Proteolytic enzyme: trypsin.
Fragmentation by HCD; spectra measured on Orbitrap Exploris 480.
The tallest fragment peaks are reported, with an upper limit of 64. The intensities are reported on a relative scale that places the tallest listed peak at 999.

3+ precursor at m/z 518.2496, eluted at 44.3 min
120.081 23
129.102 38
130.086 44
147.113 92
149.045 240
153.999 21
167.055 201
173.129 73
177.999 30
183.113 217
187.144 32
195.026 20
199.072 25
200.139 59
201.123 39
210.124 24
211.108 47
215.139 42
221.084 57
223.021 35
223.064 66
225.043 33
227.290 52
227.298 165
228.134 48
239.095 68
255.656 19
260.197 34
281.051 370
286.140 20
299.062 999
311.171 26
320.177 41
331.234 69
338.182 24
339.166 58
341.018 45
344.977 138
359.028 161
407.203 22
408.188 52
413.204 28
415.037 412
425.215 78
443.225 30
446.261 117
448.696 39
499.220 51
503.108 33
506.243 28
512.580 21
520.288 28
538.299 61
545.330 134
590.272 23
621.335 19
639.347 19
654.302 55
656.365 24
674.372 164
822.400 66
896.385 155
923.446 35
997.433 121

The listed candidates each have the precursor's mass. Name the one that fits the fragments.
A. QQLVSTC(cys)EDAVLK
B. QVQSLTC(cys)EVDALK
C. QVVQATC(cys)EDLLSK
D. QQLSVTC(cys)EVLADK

Best fit: B

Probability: 90%
Fragment matches:
129.102: y1-H2O
130.086: y1-NH3
147.113: y1
200.139: a2
210.124: b2-H2O
211.108: b2-NH3
228.134: b2
260.197: y2
286.140: int VDA
331.234: y3
338.182: b3-H2O
339.166: b3-NH3
425.215: b4-H2O
443.225: b4
446.261: y4
448.696: y7²⁺
499.220: y8²⁺
512.580: prec-NH3³⁺
538.299: b5-H2O
545.330: y5
590.272: y10-H2O²⁺
639.347: b6-H2O
654.302: y11-H2O²⁺
656.365: y6-H2O
674.372: y6
896.385: y7
997.433: y8